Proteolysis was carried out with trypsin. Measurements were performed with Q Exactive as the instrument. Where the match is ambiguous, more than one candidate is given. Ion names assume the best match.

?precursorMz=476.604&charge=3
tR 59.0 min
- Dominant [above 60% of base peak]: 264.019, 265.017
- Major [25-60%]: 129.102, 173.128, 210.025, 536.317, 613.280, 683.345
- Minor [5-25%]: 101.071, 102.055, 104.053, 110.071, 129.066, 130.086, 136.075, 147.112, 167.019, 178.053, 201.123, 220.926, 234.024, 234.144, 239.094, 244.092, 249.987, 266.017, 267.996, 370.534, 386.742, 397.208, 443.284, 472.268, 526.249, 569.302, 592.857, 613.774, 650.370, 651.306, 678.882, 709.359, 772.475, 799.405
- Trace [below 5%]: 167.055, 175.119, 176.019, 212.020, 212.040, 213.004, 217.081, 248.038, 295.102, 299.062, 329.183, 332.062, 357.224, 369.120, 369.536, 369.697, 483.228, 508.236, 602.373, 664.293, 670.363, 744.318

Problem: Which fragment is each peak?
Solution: y1 at 147.112, y5 at 602.373, y7 at 772.475, y7++ at 386.742, y8++ at 443.284, y10++ at 536.317, y11++ at 592.857, y12++ at 650.370, y13++ at 678.882, b2 at 129.066, b3 at 244.092, y1-H2O at 129.102, y1-NH3 at 130.086, y13-NH3++ at 670.363, a2 at 101.071, imm E at 102.055

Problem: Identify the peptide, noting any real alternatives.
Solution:
#1 AGDLGEIGLNKGRK, near certain

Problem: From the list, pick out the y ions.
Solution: y1, y5, y7, y8, y10, y11, y12 and y13.

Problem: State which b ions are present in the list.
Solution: b2 and b3.

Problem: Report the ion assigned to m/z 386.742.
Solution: The annotation at m/z 386.742 is y7++, which stands for the last 7 residues (GLNKGRK), charge 2+.